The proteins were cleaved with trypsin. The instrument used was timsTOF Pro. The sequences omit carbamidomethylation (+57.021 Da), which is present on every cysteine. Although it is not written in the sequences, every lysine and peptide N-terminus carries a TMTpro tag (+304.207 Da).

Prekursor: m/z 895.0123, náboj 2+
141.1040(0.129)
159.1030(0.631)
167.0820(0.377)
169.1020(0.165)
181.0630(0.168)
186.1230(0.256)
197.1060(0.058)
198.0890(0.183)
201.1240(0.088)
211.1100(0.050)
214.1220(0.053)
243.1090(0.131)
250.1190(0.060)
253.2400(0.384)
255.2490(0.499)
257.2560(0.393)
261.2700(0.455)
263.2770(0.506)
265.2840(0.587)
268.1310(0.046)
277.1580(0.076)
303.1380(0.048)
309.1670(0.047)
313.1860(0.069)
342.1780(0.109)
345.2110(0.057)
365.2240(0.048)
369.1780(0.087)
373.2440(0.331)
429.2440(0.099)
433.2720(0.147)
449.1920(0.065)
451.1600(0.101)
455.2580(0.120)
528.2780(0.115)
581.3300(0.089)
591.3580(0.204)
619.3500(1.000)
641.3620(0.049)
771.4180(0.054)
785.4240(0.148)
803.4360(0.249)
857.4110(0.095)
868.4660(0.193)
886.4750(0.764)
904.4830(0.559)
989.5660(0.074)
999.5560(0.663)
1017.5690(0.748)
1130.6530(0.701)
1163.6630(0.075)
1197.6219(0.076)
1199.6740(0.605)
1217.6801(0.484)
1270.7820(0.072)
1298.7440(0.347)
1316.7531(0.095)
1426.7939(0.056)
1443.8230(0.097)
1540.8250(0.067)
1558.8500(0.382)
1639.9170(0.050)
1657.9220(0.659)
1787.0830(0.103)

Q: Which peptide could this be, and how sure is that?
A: GAWPSTLLSVQNVI 0.99

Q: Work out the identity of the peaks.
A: internal-LS 201.1240, internal-QN 243.1090, internal-VQN 342.1780, y3 345.2110, b2 433.2720, y4-H2O 455.2580, a3 591.3580, b3 619.3500, y6-H2O 641.3620, b5-H2O 785.4240, b5 803.4360, b6-H2O 886.4750, b6 904.4830, a7 989.5660, b7-H2O 999.5560, b7 1017.5690, b8 1130.6530, b9-H2O 1199.6740, b9 1217.6801, b10-H2O 1298.7440, b10 1316.7531, b11-H2O 1426.7939, b12-H2O 1540.8250, b12 1558.8500, b13-H2O 1639.9170, b13 1657.9220